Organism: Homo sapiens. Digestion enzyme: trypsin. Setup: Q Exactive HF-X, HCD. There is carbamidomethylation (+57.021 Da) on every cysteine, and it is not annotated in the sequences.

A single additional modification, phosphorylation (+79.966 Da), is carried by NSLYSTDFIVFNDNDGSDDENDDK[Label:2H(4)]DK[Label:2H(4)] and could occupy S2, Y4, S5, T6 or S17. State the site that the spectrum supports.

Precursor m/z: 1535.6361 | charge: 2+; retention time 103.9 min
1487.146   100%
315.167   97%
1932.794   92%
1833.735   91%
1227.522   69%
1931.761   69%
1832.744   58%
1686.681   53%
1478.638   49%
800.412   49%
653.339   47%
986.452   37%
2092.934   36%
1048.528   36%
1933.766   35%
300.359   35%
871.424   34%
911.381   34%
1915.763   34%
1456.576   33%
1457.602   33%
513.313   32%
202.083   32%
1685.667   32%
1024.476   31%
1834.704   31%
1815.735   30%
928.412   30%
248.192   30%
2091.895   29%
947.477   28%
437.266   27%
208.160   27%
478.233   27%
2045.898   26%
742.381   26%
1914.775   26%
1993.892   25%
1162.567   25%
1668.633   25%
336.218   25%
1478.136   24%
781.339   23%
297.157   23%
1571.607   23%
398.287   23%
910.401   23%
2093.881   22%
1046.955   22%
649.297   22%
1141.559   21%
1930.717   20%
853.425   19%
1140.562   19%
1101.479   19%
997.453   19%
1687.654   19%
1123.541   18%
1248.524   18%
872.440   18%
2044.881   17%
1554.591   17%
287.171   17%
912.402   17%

The modified site is S17, giving NSLYSTDFIVFNDNDGS[Phospho]DDENDDK[Label:2H(4)]DK[Label:2H(4)]. Putting the modification on S17 matches b7 at 781.339, b8 at 928.412 and y16 at 1930.717; putting it on T6 does not. The site that agrees with b7 at 781.339, b8 at 928.412 and y16 at 1930.717 is S17 and not S5. Supporting ion data: b4 at 478.233, b7 at 781.339 and b8 at 928.412. Fit: S17, not Y4.

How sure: 0.99
Peak identities: 202.08 is b2 | 287.17 is a3 | 297.16 is b3-H2O | 315.17 is b3 | 398.29 is y3 | 478.23 is b4 | 513.31 is y4 | 742.38 is y6 | 781.34 is b7 | 853.43 is y7-H2O | 871.42 is y7 | 910.40 is b8-H2O | 911.38 is b8-NH3 | 928.41 is b8 | 986.45 is y8 | 1024.48 is b9-NH3 | 1101.48 is y9 | 1123.54 is b10-NH3 | 1140.56 is b10 | 1141.56 is b10 isotope | 1227.52 is y11-H3PO4 | 1456.58 is y13-H3PO4 | 1478.64 is y25++ | 1554.59 is y13 | 1571.61 is y14-H3PO4 | 1685.67 is y15-H3PO4 | 1686.68 is y15-H3PO4 isotope | 1832.74 is y16-H3PO4 | 1833.74 is y16-H3PO4 isotope | 1930.72 is y16 | 2044.88 is y18-H3PO4 | 2045.90 is y18-H3PO4 isotope